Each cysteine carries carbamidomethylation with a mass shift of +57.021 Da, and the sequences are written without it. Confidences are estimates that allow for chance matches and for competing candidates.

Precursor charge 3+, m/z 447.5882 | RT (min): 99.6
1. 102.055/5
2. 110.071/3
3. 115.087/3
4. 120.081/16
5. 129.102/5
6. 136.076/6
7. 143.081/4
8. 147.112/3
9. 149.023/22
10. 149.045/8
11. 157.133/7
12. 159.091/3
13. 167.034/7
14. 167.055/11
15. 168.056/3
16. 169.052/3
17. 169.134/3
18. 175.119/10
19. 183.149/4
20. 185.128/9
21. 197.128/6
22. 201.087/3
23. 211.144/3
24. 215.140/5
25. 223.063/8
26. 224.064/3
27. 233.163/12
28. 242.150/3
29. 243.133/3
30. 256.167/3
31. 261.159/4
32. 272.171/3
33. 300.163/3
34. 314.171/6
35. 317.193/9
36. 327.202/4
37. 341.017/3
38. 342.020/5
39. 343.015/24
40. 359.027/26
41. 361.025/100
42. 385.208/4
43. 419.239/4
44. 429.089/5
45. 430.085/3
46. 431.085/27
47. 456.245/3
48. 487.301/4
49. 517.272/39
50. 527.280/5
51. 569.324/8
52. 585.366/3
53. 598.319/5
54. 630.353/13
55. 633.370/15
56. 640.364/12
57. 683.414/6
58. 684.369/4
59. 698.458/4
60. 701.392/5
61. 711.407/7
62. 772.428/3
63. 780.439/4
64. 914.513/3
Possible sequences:
1. LEALAAAALAEAAR, 99%
Mods: none | Precursor error: -2.4 ppm | Explained intensity: 26% | Bonds covered: 9 of 13 | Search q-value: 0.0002 | Species: Rhizobium johnstonii | Observed mass: 1339.743 Da
Peak assignments:
mz,ion
102.055,imm E
175.119,y1
215.140,a2
243.133,b2
256.167,internal ALA
300.163,y3-NH3
314.171,b3
317.193,y3
327.202,internal ALAA
385.208,internal EALA
517.272,y5
569.324,b6
630.353,y6
640.364,b7
684.369,y7-NH3
701.392,y7
711.407,b8
772.428,y8
914.513,y10

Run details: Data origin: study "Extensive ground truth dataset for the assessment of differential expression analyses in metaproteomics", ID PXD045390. Proteins were subjected to digestion with trypsin. Which instrument and fragmentation? Orbitrap Exploris 480 and HCD.